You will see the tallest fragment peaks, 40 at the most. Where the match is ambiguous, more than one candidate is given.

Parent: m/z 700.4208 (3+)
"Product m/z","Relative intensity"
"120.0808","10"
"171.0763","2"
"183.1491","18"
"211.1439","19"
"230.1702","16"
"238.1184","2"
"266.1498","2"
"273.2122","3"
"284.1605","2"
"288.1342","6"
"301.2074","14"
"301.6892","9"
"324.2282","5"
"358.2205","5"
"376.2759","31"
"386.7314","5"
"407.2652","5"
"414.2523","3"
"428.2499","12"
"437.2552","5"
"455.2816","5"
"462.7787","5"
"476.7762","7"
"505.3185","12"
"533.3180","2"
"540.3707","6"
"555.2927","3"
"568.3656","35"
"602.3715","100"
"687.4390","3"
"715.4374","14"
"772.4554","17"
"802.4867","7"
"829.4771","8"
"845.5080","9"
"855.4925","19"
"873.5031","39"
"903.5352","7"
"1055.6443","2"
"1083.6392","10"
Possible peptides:
- [TMT6plex]-APGLFGTPLLTSLPEK[TMT6plex]	0.99
Mods: a TMT 6/10/11-plex tag on the N-terminus and a TMT 6/10/11-plex tag on K16
Matched intensity: 85%
From protein: 3-hydroxyacyl-CoA dehydrogenase type-2 (HSD17B10, Q99714)
Residues: 197-212
Observed mass: 2098.241 Da
Stretches of unproven order: P2-G3, P8-L9, S12-L13
Fragment ions:
mz,ion
602.37,y3
873.50,b7
568.37,b4
376.28,y1
855.49,b7-H2O
211.14,int(PL)
183.15,int(PL-CO)
772.46,b6
230.17,tag ion
301.21,b1
715.44,b5
505.32,y2
120.08,Imm-F
1083.64,b9
301.69,y3++
845.51,a7
903.54,y6
802.49,y5
540.37,a4
455.28,b3
324.23,int(PLL)
273.21,a1
687.44,a5
1055.64,a9

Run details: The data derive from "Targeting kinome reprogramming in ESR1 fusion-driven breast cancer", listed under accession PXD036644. The study covers Homo sapiens and Mus musculus. Conditions of this sample: material: patient-derived xenograft tumor; clinical group: ER-positive breast cancer; fraction: 04. The peptides result from digestion with trypsin. Spectra were acquired by HCD fragmentation; the instrument was LTQ Orbitrap.